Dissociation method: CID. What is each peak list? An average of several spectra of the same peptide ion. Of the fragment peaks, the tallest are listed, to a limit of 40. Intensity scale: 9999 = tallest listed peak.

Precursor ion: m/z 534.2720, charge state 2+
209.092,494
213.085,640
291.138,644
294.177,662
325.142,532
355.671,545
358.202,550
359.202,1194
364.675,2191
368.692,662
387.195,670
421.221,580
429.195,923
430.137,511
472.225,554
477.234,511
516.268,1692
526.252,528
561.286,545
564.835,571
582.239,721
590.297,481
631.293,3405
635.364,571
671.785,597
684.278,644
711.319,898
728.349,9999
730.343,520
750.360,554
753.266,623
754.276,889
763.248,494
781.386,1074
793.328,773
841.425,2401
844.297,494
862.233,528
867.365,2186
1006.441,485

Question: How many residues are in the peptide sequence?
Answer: The peptide is 10 residues long.

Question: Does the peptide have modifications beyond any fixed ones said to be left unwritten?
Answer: Nope.

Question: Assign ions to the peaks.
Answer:
358.20  y3
516.27  y5
631.29  y6
728.35  y7
364.68  y7^2
841.43  y8
711.32  y7-17
355.67  y7-18^2
213.09  PD internal
582.24  PDSAPN internal

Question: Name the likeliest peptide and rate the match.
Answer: EPLPDSAPNK - very strong

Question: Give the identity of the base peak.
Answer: That's y7 at m/z 728.349, in other words the last 7 residues (PDSAPNK), charge 1+.